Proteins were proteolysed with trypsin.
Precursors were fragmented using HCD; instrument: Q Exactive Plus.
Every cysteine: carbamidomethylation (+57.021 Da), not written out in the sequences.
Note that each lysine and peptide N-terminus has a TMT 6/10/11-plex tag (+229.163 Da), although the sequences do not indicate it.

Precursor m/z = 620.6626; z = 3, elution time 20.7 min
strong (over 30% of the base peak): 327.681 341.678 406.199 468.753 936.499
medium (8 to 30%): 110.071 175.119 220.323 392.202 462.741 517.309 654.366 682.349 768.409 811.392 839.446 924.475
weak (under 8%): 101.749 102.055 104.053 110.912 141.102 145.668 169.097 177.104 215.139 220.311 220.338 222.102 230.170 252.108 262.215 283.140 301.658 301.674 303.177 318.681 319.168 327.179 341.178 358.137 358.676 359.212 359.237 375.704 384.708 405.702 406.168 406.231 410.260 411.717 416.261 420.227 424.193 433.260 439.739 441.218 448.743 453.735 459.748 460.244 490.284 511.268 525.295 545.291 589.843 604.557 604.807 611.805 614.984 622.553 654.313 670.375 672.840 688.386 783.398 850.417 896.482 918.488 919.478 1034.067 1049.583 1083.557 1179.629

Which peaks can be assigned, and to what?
{"y1 +R": 175.119, "y2 +Q": 303.177, "y3 +L": 416.261, "y4 +T": 517.309, "y5 +H": 654.366, "y6 +N": 768.409, "y6++": 384.708, "y7 +A": 839.446, "y7++": 420.227, "y8 +P": 936.499, "y8++": 468.753, "y9 +L": 1049.583, "y9++": 525.295, "b1 +E": 359.212, "b2 +W": 545.291, "b3 +H": 682.349, "b3++": 341.678, "b4 +E": 811.392, "b4++": 406.199, "b5 +L": 924.475, "b5++": 462.741, "b6++ +P": 511.268, "y5-H2O++": 318.681, "y6-H2O++": 375.704, "y7-NH3++": 411.717, "y8-H2O": 918.488, "y8-NH3": 919.478, "y8-H2O++": 459.748, "y8-NH3++": 460.244, "b5-H2O++": 453.735, "a4": 783.398, "a5": 896.482, "prec-NH3+++": 614.984, "int PA-CO": 141.102, "int PA": 169.097, "int TL": 215.139, "int NH": 252.108, "int PAN": 283.140, "int ANHT": 424.193, "immonium E": 102.055, "immonium H": 110.071, "intact tag": 230.170}

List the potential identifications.
EWHELPANHTLQR
Chance of being right: 0.99